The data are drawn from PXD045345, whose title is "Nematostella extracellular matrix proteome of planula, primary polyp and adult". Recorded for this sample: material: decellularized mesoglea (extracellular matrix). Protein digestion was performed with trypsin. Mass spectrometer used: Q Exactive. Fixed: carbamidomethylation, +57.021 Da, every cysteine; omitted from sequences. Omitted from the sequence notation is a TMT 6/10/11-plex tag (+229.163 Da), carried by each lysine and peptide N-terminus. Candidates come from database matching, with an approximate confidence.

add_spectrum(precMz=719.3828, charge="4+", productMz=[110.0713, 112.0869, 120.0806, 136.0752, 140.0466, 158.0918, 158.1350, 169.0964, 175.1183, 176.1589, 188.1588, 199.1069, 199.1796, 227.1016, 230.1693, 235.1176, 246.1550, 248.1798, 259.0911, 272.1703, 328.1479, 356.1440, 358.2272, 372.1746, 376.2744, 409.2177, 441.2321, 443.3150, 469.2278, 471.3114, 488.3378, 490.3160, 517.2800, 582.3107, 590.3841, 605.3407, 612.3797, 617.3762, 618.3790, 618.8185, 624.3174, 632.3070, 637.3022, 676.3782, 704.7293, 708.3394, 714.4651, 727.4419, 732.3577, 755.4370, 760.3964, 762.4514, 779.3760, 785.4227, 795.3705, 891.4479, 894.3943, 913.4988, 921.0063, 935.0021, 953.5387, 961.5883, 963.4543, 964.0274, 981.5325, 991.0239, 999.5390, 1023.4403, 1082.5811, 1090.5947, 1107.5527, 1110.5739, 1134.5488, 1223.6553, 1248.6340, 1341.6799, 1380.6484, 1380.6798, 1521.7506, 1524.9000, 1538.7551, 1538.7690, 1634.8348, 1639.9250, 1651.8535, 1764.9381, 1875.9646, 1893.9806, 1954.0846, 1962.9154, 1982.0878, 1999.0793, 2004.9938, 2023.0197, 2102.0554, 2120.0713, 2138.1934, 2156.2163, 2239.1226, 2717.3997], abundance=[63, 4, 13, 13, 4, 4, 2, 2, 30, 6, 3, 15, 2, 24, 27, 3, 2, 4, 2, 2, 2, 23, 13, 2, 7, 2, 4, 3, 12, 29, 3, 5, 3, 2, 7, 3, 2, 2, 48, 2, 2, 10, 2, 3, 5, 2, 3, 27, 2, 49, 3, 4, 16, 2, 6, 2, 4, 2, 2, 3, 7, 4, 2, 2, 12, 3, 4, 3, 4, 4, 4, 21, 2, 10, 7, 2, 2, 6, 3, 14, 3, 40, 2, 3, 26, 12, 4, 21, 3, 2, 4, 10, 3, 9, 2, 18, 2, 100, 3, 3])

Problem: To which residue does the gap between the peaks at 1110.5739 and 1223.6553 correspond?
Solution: It works out to 113.0814, which fits leucine or isoleucine (L/I) (residue mass 113.0841).

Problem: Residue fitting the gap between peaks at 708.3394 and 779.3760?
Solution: Difference 71.0366, in line with alanine (A) (residue mass 71.0371).

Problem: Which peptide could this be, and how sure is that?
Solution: QLFHPEQ[Deamidated]LITGKEDAANNYAR
Probability: 0.99

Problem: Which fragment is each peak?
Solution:
imm. H: 110.0713
b4: 755.4370
b3: 618.3790
y12: 1538.7690
y1: 175.1183
b2: 471.3114
a4: 727.4419
whole tag: 230.1693
y13: 1651.8535
internal PE: 227.1016
internal PEQ[Deamidated]: 356.1440
b7: 1110.5739
y15: 1893.9806
y17: 2120.0713
y7: 779.3760
internal PE-28: 199.1069
b1: 358.2272
imm. F: 120.0806
imm. Y: 136.0752
y14: 1764.9381
internal PEQ[Deamidated]L: 469.2278
b6: 981.5325
b8: 1223.6553
y16: 2023.0197
a3: 590.3841
a6: 953.5387
y15-18: 1875.9646
imm. R-17: 112.0869
a7: 1082.5811
y1-17: 158.0918
y8: 894.3943
y16-18: 2004.9938
y9: 1023.4403
a2: 443.3150
y18-18: 2239.1226
y12-17: 1521.7506
internal HP: 235.1176
y13-17: 1634.8348
y17-18: 2102.0554
internal EQ[Deamidated]L: 372.1746
y5: 637.3022
y2: 246.1550
internal EQ[Deamidated]: 259.0911
y6: 708.3394
y3: 409.2177
internal PEQ[Deamidated]LI: 582.3107